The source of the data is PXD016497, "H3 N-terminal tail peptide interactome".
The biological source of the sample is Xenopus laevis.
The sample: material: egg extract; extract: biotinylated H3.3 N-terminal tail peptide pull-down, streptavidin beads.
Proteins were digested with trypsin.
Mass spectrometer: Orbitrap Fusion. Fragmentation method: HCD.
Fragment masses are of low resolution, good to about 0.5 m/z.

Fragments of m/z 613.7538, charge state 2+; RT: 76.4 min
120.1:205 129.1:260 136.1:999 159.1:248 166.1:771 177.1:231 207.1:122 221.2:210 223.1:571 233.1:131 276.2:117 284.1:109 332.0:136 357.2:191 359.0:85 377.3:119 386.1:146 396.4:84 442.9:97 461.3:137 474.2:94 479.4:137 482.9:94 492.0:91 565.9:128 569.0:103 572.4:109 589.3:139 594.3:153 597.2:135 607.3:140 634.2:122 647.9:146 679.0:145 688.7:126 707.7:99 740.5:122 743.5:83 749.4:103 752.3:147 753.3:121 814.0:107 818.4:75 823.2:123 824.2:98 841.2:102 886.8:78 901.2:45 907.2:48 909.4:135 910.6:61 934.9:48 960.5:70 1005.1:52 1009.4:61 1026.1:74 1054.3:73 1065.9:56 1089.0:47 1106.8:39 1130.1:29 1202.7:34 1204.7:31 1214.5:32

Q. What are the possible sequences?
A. QFSEDYAYGF (0.99)

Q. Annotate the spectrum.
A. immonium F 120.1 | immonium Y 136.1 | y1 166.1 | y2 223.1 | b2 276.2 | y3 386.1 | b4-H2O 474.2 | b4 492.0 | b5-H2O 589.3 | b5 607.3 | b6-H2O 752.3 | b7-H2O 823.2 | b7 841.2

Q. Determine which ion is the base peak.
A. m/z 136.1, ion immonium Y, the immonium ion of tyrosine.

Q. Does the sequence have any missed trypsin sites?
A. No site was missed.

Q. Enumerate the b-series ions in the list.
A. b2, b4, b5 and b7.

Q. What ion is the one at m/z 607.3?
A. The ion b5 accounts for m/z 607.3: the first 5 residues (QFSED), charge 1+.